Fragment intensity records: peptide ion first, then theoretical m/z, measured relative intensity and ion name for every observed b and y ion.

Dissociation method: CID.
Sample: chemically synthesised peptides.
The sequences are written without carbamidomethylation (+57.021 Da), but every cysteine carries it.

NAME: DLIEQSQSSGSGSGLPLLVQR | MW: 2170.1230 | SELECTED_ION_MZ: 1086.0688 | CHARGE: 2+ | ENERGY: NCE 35
402.246 : 8.0 = y3,
515.330 : 11.0 = y4,
599.304 : 2.0 = b5,
628.414 : 1.0 = y5,
686.336 : 2.0 = b6,
725.467 : 100.0 = y6,
814.394 : 3.0 = b7,
838.551 : 5.0 = y7,
850.950 : 1.0 = y17++,
895.572 : 13.0 = y8,
901.426 : 4.0 = b8,
915.471 : 2.0 = y18++,
972.013 : 2.0 = y19++,
982.604 : 6.0 = y9,
988.458 : 3.0 = b9,
1028.555 : 2.0 = y20++,
1039.626 : 14.0 = y10,
1045.480 : 2.0 = b10,
1126.658 : 6.0 = y11,
1132.512 : 4.0 = b11,
1183.679 : 13.0 = y12,
1189.533 : 1.0 = b12,
1270.711 : 9.0 = y13,
1276.565 : 4.0 = b13,
1333.587 : 2.0 = b14,
1357.743 : 11.0 = y14,
1446.671 : 33.0 = b15,
1485.802 : 3.0 = y15,
1572.834 : 5.0 = y16,
1656.807 : 4.0 = b17,
1769.892 : 5.0 = b18,
1868.960 : 5.0 = b19,
1997.019 : 2.0 = b20

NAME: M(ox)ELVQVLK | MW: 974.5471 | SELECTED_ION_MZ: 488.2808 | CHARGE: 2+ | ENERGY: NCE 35
147.113 : 6.4 = y1,
260.197 : 27.7 = y2,
277.085 : 34.0 = b2,
359.265 : 19.2 = y3,
390.169 : 59.6 = b3,
586.392 : 97.9 = y5,
617.296 : 6.4 = b5,
699.476 : 100.0 = y6,
716.365 : 12.8 = b6,
828.519 : 10.6 = y7,
829.449 : 21.3 = b7

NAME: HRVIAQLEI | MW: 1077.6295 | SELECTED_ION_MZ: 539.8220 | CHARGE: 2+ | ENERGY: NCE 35
261.145 : 2.0 = y2,
294.167 : 2.0 = b2,
353.211 : 6.0 = b6++,
374.229 : 4.0 = y3,
393.236 : 2.0 = b3,
409.753 : 18.0 = b7++,
474.275 : 100.0 = b8++,
502.287 : 5.0 = y4,
506.320 : 12.0 = b4,
573.324 : 3.0 = y5,
577.357 : 5.0 = b5,
705.415 : 11.0 = b6,
785.477 : 2.0 = y7,
818.500 : 9.0 = b7,
947.542 : 5.0 = b8

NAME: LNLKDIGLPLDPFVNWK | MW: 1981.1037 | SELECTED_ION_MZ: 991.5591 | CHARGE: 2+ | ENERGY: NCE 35
333.192 : 1.0 = y2,
341.218 : 2.0 = b3,
447.235 : 6.0 = y3,
469.313 : 1.0 = b4,
509.771 : 1.0 = y8++,
546.303 : 2.0 = y4,
584.340 : 8.0 = b5,
697.424 : 12.0 = b6,
754.446 : 6.0 = b7,
790.425 : 94.0 = y6,
821.454 : 6.0 = y14++,
867.530 : 50.0 = b8,
877.996 : 7.0 = y15++,
905.452 : 9.0 = y7,
918.506 : 2.0 = b16++,
935.017 : 2.0 = y16++,
964.583 : 2.0 = b9,
1018.536 : 1.0 = y8,
1077.667 : 6.0 = b10,
1115.588 : 100.0 = y9,
1192.694 : 63.0 = b11,
1228.672 : 9.0 = y10,
1285.694 : 37.0 = y11,
1398.778 : 12.0 = y12,
1436.815 : 2.0 = b13,
1513.805 : 14.0 = y13,
1535.883 : 6.0 = b14,
1649.926 : 2.0 = b15

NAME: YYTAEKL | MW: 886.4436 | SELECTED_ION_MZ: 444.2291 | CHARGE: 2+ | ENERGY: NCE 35
132.102 : 1.0 = y1,
260.197 : 3.0 = y2,
327.134 : 43.0 = b2,
378.682 : 4.0 = b6++,
389.239 : 3.0 = y3,
428.182 : 8.0 = b3,
460.277 : 11.0 = y4,
561.324 : 100.0 = y5,
628.261 : 4.0 = b5,
724.388 : 4.0 = y6,
756.356 : 6.0 = b6

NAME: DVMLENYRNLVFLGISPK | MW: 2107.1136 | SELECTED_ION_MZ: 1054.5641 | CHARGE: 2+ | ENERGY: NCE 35
331.198 : 13.0 = y3,
346.143 : 2.0 = b3,
444.282 : 2.0 = y4,
459.227 : 2.0 = b4,
501.303 : 26.0 = y5,
568.264 : 3.0 = b9++,
588.270 : 2.0 = b5,
614.387 : 17.0 = y6,
624.806 : 15.0 = b10++,
674.340 : 6.0 = b11++,
703.911 : 2.0 = y12++,
747.874 : 7.0 = b12++,
760.933 : 17.0 = y13++,
761.456 : 51.0 = y7,
804.416 : 1.0 = b13++,
825.454 : 2.0 = y14++,
832.927 : 6.0 = b14++,
860.524 : 11.0 = y8,
865.376 : 3.0 = b7,
881.996 : 4.0 = y15++,
889.469 : 2.0 = b15++,
932.985 : 4.0 = b16++,
947.516 : 13.0 = y16++,
973.608 : 5.0 = y9,
981.511 : 3.0 = b17++,
997.051 : 100.0 = y17++,
1021.477 : 11.0 = b8,
1087.651 : 7.0 = y10,
1135.520 : 9.0 = b9,
1243.752 : 7.0 = y11,
1248.604 : 20.0 = b10,
1347.673 : 59.0 = b11,
1406.815 : 5.0 = y12,
1494.741 : 28.0 = b12,
1520.858 : 4.0 = y13,
1607.825 : 36.0 = b13,
1649.901 : 4.0 = y14,
1664.846 : 13.0 = b14,
1762.985 : 1.0 = y15,
1777.931 : 32.0 = b15,
1864.963 : 42.0 = b16

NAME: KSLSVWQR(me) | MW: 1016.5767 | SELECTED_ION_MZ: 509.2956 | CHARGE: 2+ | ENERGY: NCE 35
189.135 : 7.0 = y1,
216.134 : 5.0 = b2,
301.674 : 2.0 = y4++,
317.193 : 5.0 = y2,
329.218 : 4.0 = b3,
401.732 : 4.0 = y6++,
415.232 : 2.0 = b7++,
416.250 : 3.0 = b4,
445.248 : 2.0 = y7++,
503.272 : 34.0 = y3,
515.319 : 3.0 = b5,
602.341 : 15.0 = y4,
689.373 : 40.0 = y5,
701.398 : 2.0 = b6,
802.457 : 40.0 = y6,
829.457 : 6.0 = b7,
889.489 : 100.0 = y7

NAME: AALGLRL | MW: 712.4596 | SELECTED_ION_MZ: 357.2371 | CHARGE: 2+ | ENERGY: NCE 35
132.102 : 3.0 = y1,
143.081 : 27.0 = b2,
256.166 : 26.0 = b3,
286.200 : 78.0 = y5++,
288.203 : 6.0 = y2,
291.690 : 6.0 = b6++,
313.187 : 8.0 = b4,
321.719 : 4.0 = y6++,
401.287 : 14.0 = y3,
426.271 : 5.0 = b5,
458.309 : 81.0 = y4,
571.393 : 100.0 = y5,
582.372 : 10.0 = b6,
642.430 : 3.0 = y6

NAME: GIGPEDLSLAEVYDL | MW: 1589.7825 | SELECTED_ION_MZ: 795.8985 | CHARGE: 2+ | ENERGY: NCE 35
247.129 : 6.0 = y2,
325.187 : 2.4 = b4,
410.192 : 15.5 = y3,
454.230 : 8.3 = b5,
509.261 : 23.8 = y4,
569.257 : 8.3 = b6,
638.303 : 65.5 = y5,
682.341 : 52.4 = b7,
709.340 : 65.5 = y6,
769.373 : 28.6 = b8,
822.424 : 15.5 = y7,
882.457 : 71.5 = b9,
909.456 : 14.3 = y8,
953.494 : 100.0 = b10,
1022.540 : 9.5 = y9,
1082.536 : 42.9 = b11,
1137.567 : 4.8 = y10,
1181.605 : 35.7 = b12,
1266.610 : 3.6 = y11,
1344.668 : 25.0 = b13,
1363.663 : 9.5 = y12,
1459.695 : 3.6 = b14

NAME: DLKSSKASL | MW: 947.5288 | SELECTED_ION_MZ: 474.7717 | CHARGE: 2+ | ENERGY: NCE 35
219.134 : 6.0 = y2,
229.118 : 3.0 = b2,
357.213 : 3.0 = b3,
360.716 : 43.0 = y7++,
365.708 : 1.0 = b7++,
409.224 : 7.0 = b8++,
417.258 : 100.0 = y8++,
444.245 : 4.0 = b4,
505.298 : 7.0 = y5,
531.277 : 2.0 = b5,
592.330 : 51.0 = y6,
659.372 : 5.0 = b6,
720.425 : 14.0 = y7,
730.409 : 5.0 = b7,
817.441 : 1.0 = b8

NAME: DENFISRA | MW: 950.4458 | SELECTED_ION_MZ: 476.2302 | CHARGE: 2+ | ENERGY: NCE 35
245.077 : 35.0 = b2,
246.156 : 16.0 = y2,
333.188 : 72.0 = y3,
354.195 : 10.0 = y6++,
359.120 : 23.0 = b3,
418.717 : 4.0 = y7++,
431.706 : 88.0 = b7++,
446.272 : 100.0 = y4,
506.188 : 56.0 = b4,
593.341 : 32.0 = y5,
619.272 : 28.0 = b5,
706.304 : 6.0 = b6,
707.383 : 57.0 = y6,
862.405 : 2.0 = b7